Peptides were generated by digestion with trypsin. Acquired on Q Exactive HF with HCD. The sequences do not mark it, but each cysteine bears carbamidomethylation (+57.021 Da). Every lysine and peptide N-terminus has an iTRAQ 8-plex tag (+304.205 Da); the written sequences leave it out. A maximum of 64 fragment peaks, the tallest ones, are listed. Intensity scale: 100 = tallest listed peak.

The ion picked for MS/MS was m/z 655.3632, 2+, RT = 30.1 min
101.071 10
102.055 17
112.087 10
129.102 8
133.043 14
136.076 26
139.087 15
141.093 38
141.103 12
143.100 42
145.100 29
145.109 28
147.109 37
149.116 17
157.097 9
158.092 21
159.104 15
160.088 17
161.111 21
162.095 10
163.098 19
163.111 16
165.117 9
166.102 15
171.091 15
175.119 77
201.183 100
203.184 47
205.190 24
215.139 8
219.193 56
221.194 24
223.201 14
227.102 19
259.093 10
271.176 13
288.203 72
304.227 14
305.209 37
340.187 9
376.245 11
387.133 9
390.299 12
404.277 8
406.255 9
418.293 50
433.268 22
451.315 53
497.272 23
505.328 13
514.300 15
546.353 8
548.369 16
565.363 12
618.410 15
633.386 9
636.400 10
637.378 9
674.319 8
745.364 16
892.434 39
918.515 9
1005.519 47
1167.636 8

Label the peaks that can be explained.
y1 (175.119), y2 (288.203), y4 (514.300), y5 (674.319), y6 (745.364), y7 (892.434), b1 (418.293), b2 (565.363), b3 (636.400), y1-NH3 (158.092), y2-NH3 (271.176), y4-NH3 (497.272), a1 (390.299), int PEL (340.187), int CPE (387.133), immonium E (102.055), immonium R-NH3 (112.087), immonium C(cam) (133.043)

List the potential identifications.
IFACPELR
Estimated confidence: 99%

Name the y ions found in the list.
y1, y2, y4, y5, y6 and y7.

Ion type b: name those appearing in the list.
b1, b2 and b3.